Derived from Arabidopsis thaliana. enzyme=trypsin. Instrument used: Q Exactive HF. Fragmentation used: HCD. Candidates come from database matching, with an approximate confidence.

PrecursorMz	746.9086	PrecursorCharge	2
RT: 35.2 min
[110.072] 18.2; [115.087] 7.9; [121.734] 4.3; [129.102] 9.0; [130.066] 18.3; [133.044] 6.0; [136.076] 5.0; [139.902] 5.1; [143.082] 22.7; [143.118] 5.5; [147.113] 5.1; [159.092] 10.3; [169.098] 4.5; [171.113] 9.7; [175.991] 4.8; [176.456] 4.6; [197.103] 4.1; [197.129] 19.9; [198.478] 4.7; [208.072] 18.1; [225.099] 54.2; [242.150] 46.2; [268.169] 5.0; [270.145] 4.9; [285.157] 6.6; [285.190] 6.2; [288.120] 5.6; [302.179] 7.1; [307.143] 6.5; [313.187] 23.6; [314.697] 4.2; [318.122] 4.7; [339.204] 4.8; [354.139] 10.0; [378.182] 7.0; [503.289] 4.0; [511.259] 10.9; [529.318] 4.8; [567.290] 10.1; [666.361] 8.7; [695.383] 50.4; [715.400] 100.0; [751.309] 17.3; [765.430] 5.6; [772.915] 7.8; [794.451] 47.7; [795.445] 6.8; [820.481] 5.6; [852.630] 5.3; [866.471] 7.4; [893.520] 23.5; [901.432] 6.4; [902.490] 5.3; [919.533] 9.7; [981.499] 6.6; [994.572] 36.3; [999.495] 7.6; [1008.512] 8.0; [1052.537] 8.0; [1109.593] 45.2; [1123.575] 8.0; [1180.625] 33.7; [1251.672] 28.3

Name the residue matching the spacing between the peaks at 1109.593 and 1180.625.
The spacing comes out at 71.032. That corresponds to alanine (A), residue mass 71.037.

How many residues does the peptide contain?
Peptide length = 15 residues.

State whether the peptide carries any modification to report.
The answer is no.

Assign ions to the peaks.
147.113 y1 +K, 695.383 y6, 794.451 y7 +V, 893.520 y8 +V, 994.572 y9 +T, 1109.593 y10 +D, 1180.625 y11 +A, 1251.672 y12 +A, 143.082 b2 +AA, 242.150 b3 +V, 313.187 b4 +A, 129.102 y1-H2O, 115.087 a2, 285.190 a4, 143.118 int. AV-CO, 171.113 int. AV, 288.120 int. ADT, 136.076 Y immonium

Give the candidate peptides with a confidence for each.
AAVAADTVVGYTARK
ID confidence: high, 99%

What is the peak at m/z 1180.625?
The ion at m/z 1180.625 is y11, corresponding to the last 11 residues (ADTVVGYTARK), charge 1+.